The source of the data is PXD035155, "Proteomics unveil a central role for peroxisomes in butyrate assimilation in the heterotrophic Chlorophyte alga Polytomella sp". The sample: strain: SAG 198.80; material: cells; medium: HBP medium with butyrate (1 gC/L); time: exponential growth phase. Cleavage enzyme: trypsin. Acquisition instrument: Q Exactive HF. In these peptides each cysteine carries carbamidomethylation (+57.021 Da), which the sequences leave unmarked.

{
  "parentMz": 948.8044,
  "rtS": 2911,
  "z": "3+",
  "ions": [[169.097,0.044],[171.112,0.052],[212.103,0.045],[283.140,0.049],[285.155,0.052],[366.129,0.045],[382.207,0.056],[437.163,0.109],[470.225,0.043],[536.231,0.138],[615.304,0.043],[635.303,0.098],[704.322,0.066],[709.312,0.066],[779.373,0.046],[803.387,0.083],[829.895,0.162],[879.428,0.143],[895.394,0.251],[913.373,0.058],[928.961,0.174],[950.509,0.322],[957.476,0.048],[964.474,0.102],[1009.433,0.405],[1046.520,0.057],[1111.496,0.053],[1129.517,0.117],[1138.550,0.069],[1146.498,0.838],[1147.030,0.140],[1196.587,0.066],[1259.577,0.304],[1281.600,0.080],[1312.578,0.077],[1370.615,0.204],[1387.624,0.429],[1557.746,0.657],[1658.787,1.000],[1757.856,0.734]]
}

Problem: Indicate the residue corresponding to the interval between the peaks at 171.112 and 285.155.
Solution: Gap: 114.043 | Match: asparagine (N) | Residue mass: 114.043

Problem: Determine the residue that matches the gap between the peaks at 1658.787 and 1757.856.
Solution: Measured gap 99.069 versus residue mass 99.068: a match to valine (V).

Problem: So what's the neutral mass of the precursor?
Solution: 2843.391 Da, from (m/z − 1.00728) × 3.

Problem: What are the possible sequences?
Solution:
- AVNPAVSDYAVVTGIQIHNWCSDLSK [99%]

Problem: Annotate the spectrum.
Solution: 1658.787 -> y14 | 1146.498 -> y9 | 1757.856 -> y15 | 1557.746 -> y13 | 1387.624 -> y11 | 1009.433 -> y8 | 1259.577 -> y10 | 895.394 -> y7 | 1370.615 -> y11-NH3 | 928.961 -> y16 2+ | 829.895 -> y14 2+ | 879.428 -> y15 2+ | 1147.030 -> y20 2+ | 437.163 -> internal SDYA | 964.474 -> y17 2+ | 1138.550 -> y20-NH3 2+ | 709.312 -> y6 | 1196.587 -> y21 2+ | 382.207 -> b4 | 285.155 -> b3 | 171.112 -> b2 | 283.140 -> internal NPA | 779.373 -> y13 2+ | 366.129 -> internal SDY | 212.103 -> internal NP | 169.097 -> internal PA | 470.225 -> internal PAVSD